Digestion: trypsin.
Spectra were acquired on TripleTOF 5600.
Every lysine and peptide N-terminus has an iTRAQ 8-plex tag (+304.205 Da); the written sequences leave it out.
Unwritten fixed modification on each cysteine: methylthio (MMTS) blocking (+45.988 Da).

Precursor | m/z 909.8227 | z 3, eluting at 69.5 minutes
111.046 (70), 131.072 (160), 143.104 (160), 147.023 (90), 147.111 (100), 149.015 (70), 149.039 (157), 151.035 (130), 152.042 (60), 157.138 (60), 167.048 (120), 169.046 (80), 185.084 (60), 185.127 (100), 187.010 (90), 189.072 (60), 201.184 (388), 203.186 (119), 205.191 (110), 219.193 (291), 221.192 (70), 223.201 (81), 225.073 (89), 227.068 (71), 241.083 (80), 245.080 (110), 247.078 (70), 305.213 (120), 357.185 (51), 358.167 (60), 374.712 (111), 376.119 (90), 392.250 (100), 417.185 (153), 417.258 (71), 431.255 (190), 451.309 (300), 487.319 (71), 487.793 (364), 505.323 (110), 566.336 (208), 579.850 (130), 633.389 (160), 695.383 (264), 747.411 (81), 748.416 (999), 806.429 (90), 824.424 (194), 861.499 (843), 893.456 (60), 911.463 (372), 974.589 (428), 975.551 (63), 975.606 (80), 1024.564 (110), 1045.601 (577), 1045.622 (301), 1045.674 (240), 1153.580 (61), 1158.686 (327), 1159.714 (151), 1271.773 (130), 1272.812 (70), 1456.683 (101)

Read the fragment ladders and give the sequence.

The neutral mass of the precursor (m/z 909.8227, 3+) is 2726.446 Da.

y series, C-terminal residue first, counted from water plus a proton (19.018):
y2 566.336: +547.318 = a gap consistent with D + K(+304.21)
y3 695.383: +129.047 = E
y4 824.424: +129.041 = E
y5 911.463: +87.039 = S
y6 1024.564: +113.101 = L/I
y? 1456.683: +432.119 = a gap (residues unknown)
Taking the last y ion from MH+ leaves 1270.77 = a gap (residues unknown)

b series read N-terminus first; origin at a proton (1.007):
b1 392.250: +391.243 = S with the terminal +304.21
b2 505.323: +113.073 = L/I
b3 633.389: +128.066 = Q
b4 748.416: +115.027 = D
b5 861.499: +113.083 = L/I
b6 974.589: +113.090 = L/I
b7 1045.622: +71.033 = A
b8 1158.686: +113.064 = L/I
b9 1271.773: +113.087 = L/I

So far the sequence reads SLQDLLALL<gap 432.119>LSEE<gap 547.318>, with masses in place of the unread parts. Leu and Ile weigh the same, so both are written L.

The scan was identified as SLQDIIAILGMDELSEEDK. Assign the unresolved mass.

Gap 432.119 -> GMDE (432.131)
Gap 547.318 -> DK[iTRAQ8plex] (547.327)
The whole peptide comes to 2726.451 Da, against 2726.446 measured.

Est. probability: 99%
Matched peaks:
566.336 y2
695.383 y3
824.424 y4
911.463 y5
1024.564 y6
1153.580 y7
1456.683 y10
392.250 b1
505.323 b2
633.389 b3
748.416 b4
861.499 b5
974.589 b6
1045.622 b7
1158.686 b8
1271.773 b9
806.429 y4-18
893.456 y5-18
487.319 b2-18
185.127 int(IA)
376.119 int(MDE)
305.213 tag ion